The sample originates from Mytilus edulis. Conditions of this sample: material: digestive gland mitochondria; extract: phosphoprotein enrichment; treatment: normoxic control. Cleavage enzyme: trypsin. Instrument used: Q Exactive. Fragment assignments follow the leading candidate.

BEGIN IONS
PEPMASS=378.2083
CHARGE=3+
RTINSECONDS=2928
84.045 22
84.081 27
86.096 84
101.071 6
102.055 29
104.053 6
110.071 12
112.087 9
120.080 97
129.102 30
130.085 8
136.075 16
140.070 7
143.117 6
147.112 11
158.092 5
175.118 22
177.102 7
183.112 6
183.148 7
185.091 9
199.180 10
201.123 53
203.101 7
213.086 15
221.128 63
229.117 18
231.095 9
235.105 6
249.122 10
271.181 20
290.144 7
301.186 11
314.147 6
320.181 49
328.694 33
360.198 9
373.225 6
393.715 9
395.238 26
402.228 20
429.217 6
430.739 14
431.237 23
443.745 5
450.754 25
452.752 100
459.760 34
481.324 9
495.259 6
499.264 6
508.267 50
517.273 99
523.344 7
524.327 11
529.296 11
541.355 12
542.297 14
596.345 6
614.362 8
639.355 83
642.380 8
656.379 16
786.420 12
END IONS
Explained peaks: 290.144 = y2, 656.379 = y5, 328.694 = y5²⁺, 402.228 = y6²⁺, 452.752 = y7²⁺, 517.273 = y8²⁺, 229.117 = b2, 429.217 = y3-NH3, 542.297 = y4-NH3, 639.355 = y5-NH3, 320.181 = y5-NH3²⁺, 786.420 = y6-NH3, 393.715 = y6-NH3²⁺, 443.745 = y7-H2O²⁺, 508.267 = y8-H2O²⁺, 201.123 = a2, 203.101 = internal-ET-CO, 213.086 = internal-ET-H2O, 221.128 = internal-TF-CO, 231.095 = internal-ET, 249.122 = internal-TF, 523.344 = internal-PLRR, 84.045 = E-H2O immonium, 86.096 = L/I immonium, 102.055 = E immonium, 112.087 = R-NH3 immonium, 120.080 = F immonium
First choice: VETFPLRRD
Confidence: 0.98
Modified residues: none
Monoisotopic mass: 1131.6037 Da
Precursor error: -0.5 ppm
Share of listed intensity explained: 67%